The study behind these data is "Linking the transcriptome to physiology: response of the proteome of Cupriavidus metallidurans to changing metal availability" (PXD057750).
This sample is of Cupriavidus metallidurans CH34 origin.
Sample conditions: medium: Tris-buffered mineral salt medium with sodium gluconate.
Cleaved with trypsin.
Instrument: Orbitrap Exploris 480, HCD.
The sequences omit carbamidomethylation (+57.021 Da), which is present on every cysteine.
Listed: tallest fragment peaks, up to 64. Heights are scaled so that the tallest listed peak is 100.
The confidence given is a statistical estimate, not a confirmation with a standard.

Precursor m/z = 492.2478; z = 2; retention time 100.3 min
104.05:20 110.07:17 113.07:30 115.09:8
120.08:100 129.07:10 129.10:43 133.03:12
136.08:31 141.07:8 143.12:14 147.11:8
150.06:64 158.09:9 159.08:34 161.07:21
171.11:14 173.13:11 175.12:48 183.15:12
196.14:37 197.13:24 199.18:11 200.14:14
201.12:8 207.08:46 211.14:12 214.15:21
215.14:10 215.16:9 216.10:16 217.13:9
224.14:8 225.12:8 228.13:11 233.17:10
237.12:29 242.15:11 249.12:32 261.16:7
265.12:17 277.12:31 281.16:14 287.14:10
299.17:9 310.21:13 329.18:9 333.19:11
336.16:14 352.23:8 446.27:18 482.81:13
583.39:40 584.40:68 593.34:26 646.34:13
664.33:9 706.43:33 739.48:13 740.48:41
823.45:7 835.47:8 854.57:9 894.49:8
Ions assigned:
- 104.05: imm M
- 136.08: imm Y
- 150.06: y1
- 207.08: y2
- 237.12: a2
- 265.12: b2
- 336.16: b3
- 664.33: b6
Match: TYATNILGM [moderate]
Neutral mass: 982.481 Da